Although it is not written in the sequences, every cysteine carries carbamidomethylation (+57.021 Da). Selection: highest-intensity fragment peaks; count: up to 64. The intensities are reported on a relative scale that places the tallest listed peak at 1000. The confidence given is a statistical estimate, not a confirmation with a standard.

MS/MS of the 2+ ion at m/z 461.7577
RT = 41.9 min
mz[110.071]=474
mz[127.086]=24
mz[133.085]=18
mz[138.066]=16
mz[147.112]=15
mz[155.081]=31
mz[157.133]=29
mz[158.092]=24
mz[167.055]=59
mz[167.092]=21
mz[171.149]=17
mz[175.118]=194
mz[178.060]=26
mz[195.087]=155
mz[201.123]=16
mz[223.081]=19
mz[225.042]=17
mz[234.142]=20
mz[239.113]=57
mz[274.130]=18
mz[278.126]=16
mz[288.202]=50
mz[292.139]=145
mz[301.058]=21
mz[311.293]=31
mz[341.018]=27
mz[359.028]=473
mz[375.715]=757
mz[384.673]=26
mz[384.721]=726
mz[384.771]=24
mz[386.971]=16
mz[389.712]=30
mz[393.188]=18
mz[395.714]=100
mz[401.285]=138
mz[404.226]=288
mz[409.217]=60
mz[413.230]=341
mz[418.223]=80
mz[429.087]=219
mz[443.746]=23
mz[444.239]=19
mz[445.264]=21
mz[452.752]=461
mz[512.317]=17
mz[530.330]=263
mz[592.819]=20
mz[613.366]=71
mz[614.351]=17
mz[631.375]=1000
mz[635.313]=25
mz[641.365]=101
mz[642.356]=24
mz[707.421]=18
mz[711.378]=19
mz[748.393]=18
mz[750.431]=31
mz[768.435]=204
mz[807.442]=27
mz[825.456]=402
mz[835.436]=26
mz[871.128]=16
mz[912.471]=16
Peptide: PGHTELLR - 99%
PTMs: none
Formula: C40H67N13O12
Theoretical neutral mass: 921.5032 Da
Bonds covered: 7 of 7
Protein's organism: Homo sapiens
Measured neutral mass: 921.501 Da
Interpreted peaks: 175.118 (y1 +R), 288.202 (y2 +L), 401.285 (y3 +L), 530.330 (y4 +E), 631.375 (y5 +T), 768.435 (y6 +H), 384.721 (y6++), 825.456 (y7 +G), 413.230 (y7++), 155.081 (b2 +PG), 292.139 (b3 +H), 393.188 (b4 +T), 635.313 (b6 +EL), 748.393 (b7 +L), 158.092 (y1-NH3), 512.317 (y4-H2O), 613.366 (y5-H2O), 614.351 (y5-NH3), 750.431 (y6-H2O), 375.715 (y6-H2O++), 807.442 (y7-H2O), 404.226 (y7-H2O++), 274.130 (b3-H2O), 127.086 (a2), 452.752 (precursor-H2O++), 167.092 (GH-CO internal), 195.087 (GH internal), 239.113 (HT internal), 110.071 (imm. H)

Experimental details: The sample under study is from Homo sapiens. The fragmentation method was HCD.